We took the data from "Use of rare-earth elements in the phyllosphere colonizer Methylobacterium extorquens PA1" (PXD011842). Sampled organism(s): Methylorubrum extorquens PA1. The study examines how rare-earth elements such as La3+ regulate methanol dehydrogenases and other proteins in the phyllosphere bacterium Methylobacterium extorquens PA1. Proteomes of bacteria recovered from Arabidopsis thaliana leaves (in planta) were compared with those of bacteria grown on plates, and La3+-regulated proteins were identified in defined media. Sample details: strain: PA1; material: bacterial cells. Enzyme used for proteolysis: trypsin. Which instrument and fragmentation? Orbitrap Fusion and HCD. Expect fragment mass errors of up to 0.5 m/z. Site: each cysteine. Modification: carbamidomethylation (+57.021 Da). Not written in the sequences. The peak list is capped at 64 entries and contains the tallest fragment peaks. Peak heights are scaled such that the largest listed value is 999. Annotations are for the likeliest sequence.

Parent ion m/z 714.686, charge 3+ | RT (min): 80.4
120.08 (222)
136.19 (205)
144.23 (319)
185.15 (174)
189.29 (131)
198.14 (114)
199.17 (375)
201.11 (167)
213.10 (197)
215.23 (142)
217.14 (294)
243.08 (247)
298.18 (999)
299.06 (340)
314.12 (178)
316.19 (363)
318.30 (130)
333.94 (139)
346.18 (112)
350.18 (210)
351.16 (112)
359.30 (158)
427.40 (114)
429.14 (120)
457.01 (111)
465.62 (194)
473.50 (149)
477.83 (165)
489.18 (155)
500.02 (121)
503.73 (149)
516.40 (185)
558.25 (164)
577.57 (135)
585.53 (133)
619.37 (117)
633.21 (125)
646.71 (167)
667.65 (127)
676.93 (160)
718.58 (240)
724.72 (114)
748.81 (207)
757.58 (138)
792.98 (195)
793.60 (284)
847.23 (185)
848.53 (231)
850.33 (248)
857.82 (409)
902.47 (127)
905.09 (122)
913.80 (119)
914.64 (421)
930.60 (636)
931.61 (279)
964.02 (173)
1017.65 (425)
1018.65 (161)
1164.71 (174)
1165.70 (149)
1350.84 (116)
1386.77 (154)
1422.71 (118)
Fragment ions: {"y3": 346.18, "y5": 516.40, "y7": 718.58, "y9": 930.60, "y10": 1017.65, "y11": 1164.71, "y13": 1350.84, "y14(2+)": 757.58, "y15(2+)": 792.98, "y16(2+)": 857.82, "b2": 217.14, "b3": 316.19, "b5": 558.25, "y16-H2O(2+)": 848.53, "y17-H2O(2+)": 905.09, "b2-H2O": 199.17, "b3-H2O": 298.18, "Imm-F": 120.08, "Imm-Y": 136.19, "y9 iso1": 931.61, "y10 iso1": 1018.65, "y11 iso1": 1165.70}
ID: DTVLEAYDAFSPDMAGIAKK, 0.99
Formula: C95H148N22O32S
Calculated monoisotopic mass: 2141.0351 Da
Matched intensity: 46%
Bond coverage: 12 of 19
Order not shown by the fragments: D1-T2, D8-A9, P12-D13, M14-A15, G16-I17, A18-K20